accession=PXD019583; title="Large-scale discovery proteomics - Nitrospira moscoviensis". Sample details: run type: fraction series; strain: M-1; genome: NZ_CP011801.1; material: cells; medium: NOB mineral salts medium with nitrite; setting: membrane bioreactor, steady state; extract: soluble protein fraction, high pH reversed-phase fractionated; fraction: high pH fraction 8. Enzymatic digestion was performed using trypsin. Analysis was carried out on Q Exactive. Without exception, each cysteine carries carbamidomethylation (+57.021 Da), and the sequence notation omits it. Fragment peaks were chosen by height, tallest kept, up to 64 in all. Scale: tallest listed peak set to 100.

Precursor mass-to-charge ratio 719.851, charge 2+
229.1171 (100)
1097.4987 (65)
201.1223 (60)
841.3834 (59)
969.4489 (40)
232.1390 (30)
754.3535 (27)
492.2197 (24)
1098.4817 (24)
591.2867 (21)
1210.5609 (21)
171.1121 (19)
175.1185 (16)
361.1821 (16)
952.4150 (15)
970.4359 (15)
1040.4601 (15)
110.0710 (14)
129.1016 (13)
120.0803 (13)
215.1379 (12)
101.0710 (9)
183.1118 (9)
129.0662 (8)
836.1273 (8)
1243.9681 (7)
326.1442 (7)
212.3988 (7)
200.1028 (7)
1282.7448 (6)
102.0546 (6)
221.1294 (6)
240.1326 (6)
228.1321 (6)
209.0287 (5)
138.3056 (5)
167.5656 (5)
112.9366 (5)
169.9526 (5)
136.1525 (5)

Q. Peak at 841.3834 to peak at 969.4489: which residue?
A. The gap amounts to 128.0655; the matching residue is glutamine (Q) at residue mass 128.0586.

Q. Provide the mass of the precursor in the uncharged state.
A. 1437.687 Da, the result of (m/z minus 1.00728) times 2.

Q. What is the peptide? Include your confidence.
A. VELGAQSYVMEGR, 99%

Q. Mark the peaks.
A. 175.1185 -> y1 | 232.1390 -> y2 | 361.1821 -> y3 | 492.2197 -> y4 | 591.2867 -> y5 | 754.3535 -> y6 | 841.3834 -> y7 | 969.4489 -> y8 | 1097.4987 -> y10 | 229.1171 -> b2 | 952.4150 -> y8-NH3 | 201.1223 -> a2 | 129.0662 -> GA internal | 171.1121 -> LG internal | 200.1028 -> AQ internal | 101.0710 -> immonium Q | 102.0546 -> immonium E

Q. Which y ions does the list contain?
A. y1, y2, y3, y4, y5, y6, y7, y8 and y10.

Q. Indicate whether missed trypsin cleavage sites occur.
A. It has none.

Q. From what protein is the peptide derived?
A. Multidrug efflux system protein (NITMOv2_0025, A0A0K2G6J6), residues 270 to 282.